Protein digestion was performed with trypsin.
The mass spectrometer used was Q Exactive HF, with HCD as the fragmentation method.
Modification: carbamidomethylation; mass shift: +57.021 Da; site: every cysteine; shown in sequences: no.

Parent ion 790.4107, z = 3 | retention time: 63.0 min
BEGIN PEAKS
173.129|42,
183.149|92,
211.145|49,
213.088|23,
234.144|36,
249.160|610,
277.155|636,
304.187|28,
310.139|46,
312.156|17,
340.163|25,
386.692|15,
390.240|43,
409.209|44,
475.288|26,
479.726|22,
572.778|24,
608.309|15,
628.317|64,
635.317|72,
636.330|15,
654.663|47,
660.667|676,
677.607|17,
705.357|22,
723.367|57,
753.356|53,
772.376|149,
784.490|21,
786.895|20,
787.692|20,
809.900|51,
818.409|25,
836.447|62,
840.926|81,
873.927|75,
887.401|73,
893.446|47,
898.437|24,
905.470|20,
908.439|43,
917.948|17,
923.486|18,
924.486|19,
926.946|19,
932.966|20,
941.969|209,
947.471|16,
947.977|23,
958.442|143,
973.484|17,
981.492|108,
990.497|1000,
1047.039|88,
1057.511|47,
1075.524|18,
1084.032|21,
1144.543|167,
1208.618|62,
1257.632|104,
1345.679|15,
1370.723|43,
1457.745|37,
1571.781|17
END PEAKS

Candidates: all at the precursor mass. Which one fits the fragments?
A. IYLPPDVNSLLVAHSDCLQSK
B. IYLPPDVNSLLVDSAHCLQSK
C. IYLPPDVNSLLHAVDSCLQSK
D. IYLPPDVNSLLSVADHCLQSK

IYLPPDVNSLLSVADHCLQSK, choice D. Matches (b and y ions) = 16 for A, 18 for B, 16 for C and 22 for D.

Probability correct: 99%
Peak identities: 990.497 [y18++]; 660.667 [y18+++]; 277.155 [b2]; 249.160 [a2]; 941.969 [y17++]; 1144.543 [y10]; 772.376 [y6]; 958.442 [y8]; 1257.632 [y11]; 183.149 [int LP-CO]; 1047.039 [y19++]; 887.401 [y7]; 635.317 [y5]; 211.145 [int LP]; 893.446 [y16++]; 1057.511 [y9]; 310.139 [int PPD]; 409.209 [int PPDV]; 1370.723 [y12]; 390.240 [b3]; 1457.745 [y13]; 234.144 [y2]; 475.288 [y4]; 572.778 [y10++]; 213.088 [int PD]; 947.977 [b17++]; 479.726 [y8++]; 932.966 [y17-H2O++]; 312.156 [int PDV]; 1571.781 [y14]; 386.692 [y6++]